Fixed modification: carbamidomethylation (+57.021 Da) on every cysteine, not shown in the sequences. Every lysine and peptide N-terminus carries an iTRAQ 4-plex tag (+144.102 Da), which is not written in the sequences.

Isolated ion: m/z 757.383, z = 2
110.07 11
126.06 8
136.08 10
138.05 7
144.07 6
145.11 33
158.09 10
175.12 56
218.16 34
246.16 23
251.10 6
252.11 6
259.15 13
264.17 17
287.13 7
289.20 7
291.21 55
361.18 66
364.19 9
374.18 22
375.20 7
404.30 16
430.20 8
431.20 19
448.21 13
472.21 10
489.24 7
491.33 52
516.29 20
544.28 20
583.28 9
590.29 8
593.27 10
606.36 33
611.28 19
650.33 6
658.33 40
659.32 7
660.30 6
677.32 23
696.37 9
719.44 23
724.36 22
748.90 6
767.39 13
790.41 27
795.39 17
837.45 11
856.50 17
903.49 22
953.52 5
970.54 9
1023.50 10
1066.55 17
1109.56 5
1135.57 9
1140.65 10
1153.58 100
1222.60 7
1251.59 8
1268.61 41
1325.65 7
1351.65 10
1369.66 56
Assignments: y1 +R 175.12, y3 +AE 375.20, y4 +N 489.24, y5 +T 590.29, y6 +S 677.32, y7 +L 790.41, y8 +L 903.49, y9 +Y 1066.55, y10 +S 1153.58, y11 +N(+0.98) 1268.61, b1 +T 246.16, b2 +N(+0.98) 361.18, b3 +S 448.21, b4 +Y 611.28, b5 +L 724.36, b6 +L 837.45, y1-NH3 158.09, y2-NH3 287.13, y4-NH3 472.21, y6-NH3 660.30, y10-H2O 1135.57, y11-NH3 1251.59, b3-H2O 430.20, b4-H2O 593.27, a1 218.16, a4 583.28, a5 696.37, int. SY 251.10, int. SYL 364.19, imm Y 136.08, cleaved tag 145.11
Candidates, best first:
  TN(+0.98)SYLLSTNAER (prob. 99%)
Modifications: deamidation on N2
Calculated mass: 1512.7542 Da
Bonds covered: 10 of 11
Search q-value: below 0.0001
Species: Mus musculus
Order not shown by the fragments: A10-E11

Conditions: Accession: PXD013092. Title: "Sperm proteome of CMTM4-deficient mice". The origin of the sample is Mus musculus. Recorded for this sample: material: sperm; itraq mix: Cmtm4 knockout and wild type. The protease here was trypsin. Instrument = Q Exactive.